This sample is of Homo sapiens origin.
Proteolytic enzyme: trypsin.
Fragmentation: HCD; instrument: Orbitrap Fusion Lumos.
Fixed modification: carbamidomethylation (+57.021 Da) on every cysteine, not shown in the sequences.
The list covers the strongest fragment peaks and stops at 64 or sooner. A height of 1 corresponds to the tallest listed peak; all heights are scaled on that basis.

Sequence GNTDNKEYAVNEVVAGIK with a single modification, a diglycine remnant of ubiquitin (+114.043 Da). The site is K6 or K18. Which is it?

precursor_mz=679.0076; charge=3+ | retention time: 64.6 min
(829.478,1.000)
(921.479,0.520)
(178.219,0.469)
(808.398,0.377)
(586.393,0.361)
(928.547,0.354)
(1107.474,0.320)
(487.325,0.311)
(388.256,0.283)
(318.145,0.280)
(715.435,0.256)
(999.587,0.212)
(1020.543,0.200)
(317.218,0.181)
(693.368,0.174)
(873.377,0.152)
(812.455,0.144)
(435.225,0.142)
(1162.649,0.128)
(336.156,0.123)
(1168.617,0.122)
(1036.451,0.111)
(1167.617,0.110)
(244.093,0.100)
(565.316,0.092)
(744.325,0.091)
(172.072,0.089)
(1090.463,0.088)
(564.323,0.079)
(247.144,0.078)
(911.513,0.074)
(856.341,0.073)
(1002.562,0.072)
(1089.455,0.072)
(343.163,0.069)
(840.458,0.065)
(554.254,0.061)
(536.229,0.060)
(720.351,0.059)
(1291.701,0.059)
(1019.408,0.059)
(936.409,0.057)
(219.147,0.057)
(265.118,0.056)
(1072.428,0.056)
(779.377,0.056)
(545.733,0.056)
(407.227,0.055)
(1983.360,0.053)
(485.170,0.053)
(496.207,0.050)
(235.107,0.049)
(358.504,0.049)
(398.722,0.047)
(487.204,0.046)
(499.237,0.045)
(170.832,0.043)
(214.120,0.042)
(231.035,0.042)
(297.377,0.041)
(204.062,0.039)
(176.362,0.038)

The modification resides on K6; written in full, GNTDNK[GG]EYAVNEVVAGIK. Placement on K6 fits y6 at 586.393, y9 at 928.547 and b9 at 1107.474; placement on K18 does not.

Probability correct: 0.99
Ions assigned: 172.072 (b2), 214.120 (internal VN), 235.107 (internal YA), 244.093 (internal NE), 317.218 (y3), 343.163 (internal VNE), 388.256 (y4), 485.170 (b5-NH3), 487.325 (y5), 545.733 (b9-NH3++), 586.393 (y6), 715.435 (y7), 744.325 (b6), 812.455 (y8-NH3), 829.478 (y8), 856.341 (b7-NH3), 873.377 (b7), 911.513 (y9-NH3), 928.547 (y9), 999.587 (y10), 1019.408 (b8-NH3), 1089.455 (b9-H2O), 1090.463 (b9-H2O M+1), 1107.474 (b9), 1162.649 (y11), 1291.701 (y12)